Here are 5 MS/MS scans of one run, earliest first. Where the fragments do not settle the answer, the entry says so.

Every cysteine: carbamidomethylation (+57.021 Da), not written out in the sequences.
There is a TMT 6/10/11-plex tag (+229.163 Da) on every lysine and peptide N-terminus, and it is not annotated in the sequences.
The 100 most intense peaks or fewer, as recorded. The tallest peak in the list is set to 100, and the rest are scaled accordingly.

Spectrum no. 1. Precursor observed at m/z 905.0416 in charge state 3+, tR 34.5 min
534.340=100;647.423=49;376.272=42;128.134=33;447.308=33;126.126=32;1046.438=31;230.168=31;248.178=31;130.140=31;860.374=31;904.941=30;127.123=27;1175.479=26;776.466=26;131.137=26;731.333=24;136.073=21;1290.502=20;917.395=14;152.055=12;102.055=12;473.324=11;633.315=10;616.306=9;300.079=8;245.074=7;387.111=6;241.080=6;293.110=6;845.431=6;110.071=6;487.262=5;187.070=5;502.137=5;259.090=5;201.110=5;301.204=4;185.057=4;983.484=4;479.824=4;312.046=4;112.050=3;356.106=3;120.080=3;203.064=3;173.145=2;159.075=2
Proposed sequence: AGEEDEGEEDSDS(+79.97)DYEISAK - 0.65 / AGEEDEGEEDS(+79.97)DSDYEISAK - 0.25 / AGEEDEGEEDSDSDY(+79.97)EISAK - 0.05
Positional isomers that this scan does not fully resolve.
Protein match: NBAS subunit of NRZ tethering complex (NBAS, A2RRP1) | Neutral mass: 2712.103 Da
Identified fragments under the best match: imm(E) (102.055); reporter ion (126.126); reporter ion (127.123); reporter ion (128.134); reporter ion (130.140); reporter ion (131.137); imm(Y) (136.073); internal SA (159.075); internal GE (187.070); internal DS (203.064); cleaved tag (230.168); internal EE-H2O (241.080); internal ED (245.074); internal EE (259.090); internal YE (293.110); b1 (301.204); y1 (376.272); y2 (447.308); b3 (487.262); y3 (534.340); b4 (616.306); y4 (647.423); b5 (731.333); y5 (776.466); b6 (860.374); b7 (917.395); b8 (1046.438); b9 (1175.479); b10 (1290.502)

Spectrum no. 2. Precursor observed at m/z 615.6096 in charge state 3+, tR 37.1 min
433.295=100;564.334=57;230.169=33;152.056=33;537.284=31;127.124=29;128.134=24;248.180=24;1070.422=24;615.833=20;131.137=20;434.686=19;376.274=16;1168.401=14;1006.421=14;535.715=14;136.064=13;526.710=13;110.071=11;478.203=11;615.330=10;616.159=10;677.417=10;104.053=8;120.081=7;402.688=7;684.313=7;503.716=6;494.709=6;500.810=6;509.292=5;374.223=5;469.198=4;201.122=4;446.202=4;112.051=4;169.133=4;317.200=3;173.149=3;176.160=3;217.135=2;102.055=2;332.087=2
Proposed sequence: SGYM(+15.99)S(+79.97)DSDLMGK - 0.90 / SGYM(+15.99)SDS(+79.97)DLMGK - 0.10
Positional isomers that this scan does not fully resolve.
Error: -3.8 ppm | Protein match: Neuron navigator 1 (NAV1, Q8NEY1) | Neutral mass: 1843.807 Da
Identified fragments under the best match: imm(M) (104.053); reporter ion (127.124); reporter ion (128.134); reporter ion (131.137); cleaved tag (230.169); b1 (317.200); b2 (374.223); y1 (376.274); y2 (433.295); a3 (509.292); b3 (537.284); y3 (564.334); y4 (677.417); b4 (684.313); b8-H3PO4 (1070.422); b8 (1168.401)

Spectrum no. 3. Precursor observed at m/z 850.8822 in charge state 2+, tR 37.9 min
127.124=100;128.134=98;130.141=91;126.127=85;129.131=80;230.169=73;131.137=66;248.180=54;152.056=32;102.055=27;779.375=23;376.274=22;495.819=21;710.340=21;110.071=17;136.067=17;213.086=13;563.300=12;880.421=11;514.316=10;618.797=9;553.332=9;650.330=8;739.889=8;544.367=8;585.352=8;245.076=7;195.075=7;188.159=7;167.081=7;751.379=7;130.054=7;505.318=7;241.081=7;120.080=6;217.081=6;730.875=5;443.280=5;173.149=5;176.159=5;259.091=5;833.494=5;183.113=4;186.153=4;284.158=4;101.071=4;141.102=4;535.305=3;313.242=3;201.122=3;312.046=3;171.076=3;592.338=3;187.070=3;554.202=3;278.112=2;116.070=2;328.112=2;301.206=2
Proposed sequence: AAAAAACT(+79.97)T(+79.97)M(+15.99)K - 0.90
Error: +1.0 ppm | Protein match: Protein ALEX (GNAS, P84996) | Neutral mass: 1699.750 Da
Identified fragments: reporter ion (126.127); reporter ion (127.124); reporter ion (128.134); reporter ion (129.131); reporter ion (130.141); reporter ion (131.137); cleaved tag (230.169); b1 (301.206); y1 (376.274); b3 (443.280); b4 (514.316); b5 (585.352)

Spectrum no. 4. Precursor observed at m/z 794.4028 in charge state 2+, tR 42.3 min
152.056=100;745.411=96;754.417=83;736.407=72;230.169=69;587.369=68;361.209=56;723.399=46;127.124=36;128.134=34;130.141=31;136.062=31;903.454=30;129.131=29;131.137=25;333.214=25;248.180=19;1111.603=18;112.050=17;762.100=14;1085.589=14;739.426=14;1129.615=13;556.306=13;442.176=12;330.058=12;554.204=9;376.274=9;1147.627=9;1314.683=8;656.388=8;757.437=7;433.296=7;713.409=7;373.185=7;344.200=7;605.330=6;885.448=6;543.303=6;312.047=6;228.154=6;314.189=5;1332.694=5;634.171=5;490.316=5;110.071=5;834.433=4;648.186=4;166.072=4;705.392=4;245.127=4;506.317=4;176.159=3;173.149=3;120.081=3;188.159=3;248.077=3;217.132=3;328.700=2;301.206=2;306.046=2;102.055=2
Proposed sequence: MPFQTS(+79.97)PGGK - 0.99
Error: -1.5 ppm | Protein match: Methyl-CpG-binding protein 2 (MECP2, P51608) | Neutral mass: 1586.791 Da
Identified fragments: imm(F) (120.081); reporter ion (127.124); reporter ion (128.134); reporter ion (129.131); reporter ion (130.141); reporter ion (131.137); cleaved tag (230.169); y5-H3PO4²⁺ (328.700); a1 (333.214); b1 (361.209); internal PFQ (373.185); y1 (376.274); y2 (433.296); y3 (490.316); y4 (587.369); b3 (605.330); y5-H3PO4 (656.388); precursor-H3PO4²⁺ (745.411); y6-H3PO4 (757.437); b5 (834.433); b6-H3PO4 (903.454); y9-H3PO4 (1129.615)

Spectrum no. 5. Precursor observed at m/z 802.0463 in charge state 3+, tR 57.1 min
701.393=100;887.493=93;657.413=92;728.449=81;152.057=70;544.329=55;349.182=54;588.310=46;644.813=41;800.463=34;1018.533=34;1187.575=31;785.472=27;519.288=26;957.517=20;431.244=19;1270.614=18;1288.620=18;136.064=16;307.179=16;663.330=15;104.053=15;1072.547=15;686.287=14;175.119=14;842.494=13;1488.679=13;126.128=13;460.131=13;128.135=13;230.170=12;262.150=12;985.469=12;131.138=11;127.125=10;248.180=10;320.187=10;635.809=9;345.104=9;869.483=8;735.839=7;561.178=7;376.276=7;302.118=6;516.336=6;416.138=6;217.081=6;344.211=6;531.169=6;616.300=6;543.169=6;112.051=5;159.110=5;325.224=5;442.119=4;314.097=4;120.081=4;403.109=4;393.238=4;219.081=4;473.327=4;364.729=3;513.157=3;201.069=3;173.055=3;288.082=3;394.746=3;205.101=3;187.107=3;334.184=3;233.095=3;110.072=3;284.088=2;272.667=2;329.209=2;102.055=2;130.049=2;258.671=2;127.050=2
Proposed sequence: NSLLAGGDDDTMSVIS(+79.97)GISSR - 0.99
Error: -0.9 ppm | Protein match: Cohesin subunit SA-2 (STAG2, Q8N3U4) | Neutral mass: 2403.117 Da
Identified fragments: imm(M) (104.053); reporter ion (126.128); reporter ion (127.125); reporter ion (128.135); reporter ion (131.138); internal GD (173.055); y1 (175.119); internal SV (187.107); internal MS-H2O (201.069); internal TM-CO (205.101); internal DT (217.081); internal MS (219.081); cleaved tag (230.170); internal TM (233.095); y2 (262.150); internal GDD (288.082); b1 (344.211); internal GGDD (345.104); y3 (349.182); internal GDDD (403.109); b2 (431.244); a3 (516.336); y5 (519.288); b3 (544.329); y6-H3PO4 (588.310); b4 (657.413); y6 (686.287); y7-H3PO4 (701.393); b5 (728.449); b6 (785.472); b7 (842.494); y9-H3PO4 (887.493); b8 (957.517); y9 (985.469); y10-H3PO4 (1018.533); b9 (1072.547); b10 (1187.575); b11-H2O (1270.614); b11 (1288.620); b13-H2O (1488.679)

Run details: Sample species: Homo sapiens. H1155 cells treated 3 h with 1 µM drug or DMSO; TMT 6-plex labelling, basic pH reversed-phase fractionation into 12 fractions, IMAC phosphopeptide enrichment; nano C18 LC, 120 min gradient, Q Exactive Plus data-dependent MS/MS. Experimental condition: strain: NCI-H1155; material: cells; health: lung cancer cell line; dose: 1 µM; time: 3 h; extract: IMAC phosphopeptide enrichment; tmt channels: DMSO vehicle, foretinib, cabozantinib (duplicates each). Proteins were cut into peptides with trypsin.